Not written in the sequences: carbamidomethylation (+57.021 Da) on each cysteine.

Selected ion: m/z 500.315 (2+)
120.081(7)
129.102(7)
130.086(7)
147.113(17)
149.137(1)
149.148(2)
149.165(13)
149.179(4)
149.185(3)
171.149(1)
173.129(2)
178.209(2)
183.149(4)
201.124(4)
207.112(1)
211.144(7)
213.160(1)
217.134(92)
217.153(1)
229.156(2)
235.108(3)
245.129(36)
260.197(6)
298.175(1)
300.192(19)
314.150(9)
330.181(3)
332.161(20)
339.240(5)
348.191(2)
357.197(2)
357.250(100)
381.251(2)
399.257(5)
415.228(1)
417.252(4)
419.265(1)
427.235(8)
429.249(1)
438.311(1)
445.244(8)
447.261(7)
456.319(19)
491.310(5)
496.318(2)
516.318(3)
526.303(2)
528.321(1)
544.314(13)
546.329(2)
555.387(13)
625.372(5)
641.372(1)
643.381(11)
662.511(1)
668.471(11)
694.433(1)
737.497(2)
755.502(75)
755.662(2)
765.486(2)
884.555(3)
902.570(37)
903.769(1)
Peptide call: PFSIVVPLK (confidence 0.99)
Chemical formula: C50H82N10O11; Calculated mass: 998.6165 Da; Precursor neutral mass: 998.615 Da; Cleavage: one end was not made by the enzyme; Order taken from the database: none
Peaks accounted for:
120.081(7) "F immonium"
129.102(7) "y_1-H2O+"
130.086(7) "y_1-NH3+"
147.113(17) "y_1+"
149.137(1) "?"
149.148(2) "?"
149.165(13) "?"
149.179(4) "?"
149.185(3) "?"
171.149(1) "?"
173.129(2) "int SI-CO"
178.209(2) "?"
183.149(4) "int PL-CO"
201.124(4) "int SI"
207.112(1) "int FS-CO"
211.144(7) "int PL"
213.160(1) "int IV"
217.134(92) "a_2+"
217.153(1) "?"
229.156(2) "?"
235.108(3) "int FS"
245.129(36) "b_2+"
260.197(6) "y_2+"
298.175(1) "?"
300.192(19) "int SIV"
314.150(9) "b_3-H2O+"
330.181(3) "int FSI-H2O"
332.161(20) "b_3+"
339.240(5) "y_3-H2O+"
348.191(2) "int FSI"
357.197(2) "?"
357.250(100) "y_3+"
381.251(2) "?"
399.257(5) "int SIVV"
415.228(1) "?"
417.252(4) "a_4+"
419.265(1) "?"
427.235(8) "b_4-H2O+"
429.249(1) "?"
438.311(1) "y_4-H2O+"
445.244(8) "b_4+"
447.261(7) "int FSIV"
456.319(19) "y_4+"
491.310(5) "p-H2O++"
496.318(2) "?"
516.318(3) "a_5+"
526.303(2) "b_5-H2O+"
528.321(1) "?"
544.314(13) "b_5+"
546.329(2) "?"
555.387(13) "y_5+"
625.372(5) "b_6-H2O+"
641.372(1) "?"
643.381(11) "b_6+"
662.511(1) "?"
668.471(11) "y_6+"
694.433(1) "?"
737.497(2) "y_7-H2O+"
755.502(75) "y_7+"
755.662(2) "?"
765.486(2) "?"
884.555(3) "y_8-H2O+"
902.570(37) "y_8+"
903.769(1) "?"

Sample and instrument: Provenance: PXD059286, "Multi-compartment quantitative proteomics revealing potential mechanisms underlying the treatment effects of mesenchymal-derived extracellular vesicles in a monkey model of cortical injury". Sample species: Macaca mulatta. The sample: material: depleted plasma; health: cortical injury of primary motor cortex; time: 14 days after injury (before second infusion). Digested with trypsin. Instrument: Orbitrap Fusion Lumos; fragmentation: HCD.